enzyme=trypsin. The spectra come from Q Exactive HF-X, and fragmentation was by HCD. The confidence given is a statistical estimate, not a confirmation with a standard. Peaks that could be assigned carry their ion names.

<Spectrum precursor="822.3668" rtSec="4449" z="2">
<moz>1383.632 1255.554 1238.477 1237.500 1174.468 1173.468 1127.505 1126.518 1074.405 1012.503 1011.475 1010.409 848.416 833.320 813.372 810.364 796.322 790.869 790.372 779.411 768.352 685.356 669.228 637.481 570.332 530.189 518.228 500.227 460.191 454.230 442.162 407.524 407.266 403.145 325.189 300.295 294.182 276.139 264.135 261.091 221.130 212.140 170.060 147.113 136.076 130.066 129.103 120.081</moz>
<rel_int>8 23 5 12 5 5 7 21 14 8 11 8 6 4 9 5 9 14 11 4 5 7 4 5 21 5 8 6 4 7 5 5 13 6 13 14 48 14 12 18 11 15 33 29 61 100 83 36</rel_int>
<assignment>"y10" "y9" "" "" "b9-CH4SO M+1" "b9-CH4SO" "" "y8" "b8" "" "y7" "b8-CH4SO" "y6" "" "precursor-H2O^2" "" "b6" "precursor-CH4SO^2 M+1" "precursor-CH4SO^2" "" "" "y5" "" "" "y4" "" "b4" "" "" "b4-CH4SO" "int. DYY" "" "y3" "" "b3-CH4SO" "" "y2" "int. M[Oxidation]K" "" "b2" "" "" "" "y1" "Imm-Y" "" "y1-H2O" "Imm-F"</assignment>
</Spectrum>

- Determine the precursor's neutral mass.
  1642.719 Da [(m/z − 1.00728) × 2].

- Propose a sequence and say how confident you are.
  [Acetyl]-AM[Oxidation]KEDYYDYLFK
Match confidence: 0.99

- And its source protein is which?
  Ras-related protein Rab-11A (PF3D7_1320600, Q76NM4), residues 2 to 13.

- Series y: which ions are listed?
  y1, y2, y3, y4, y5, y6, y7, y8, y9 and y10.

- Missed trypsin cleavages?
  The count is 1, after K3.

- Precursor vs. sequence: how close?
  Using the theoretical m/z of 822.3685, one obtains an error of -2.1 ppm.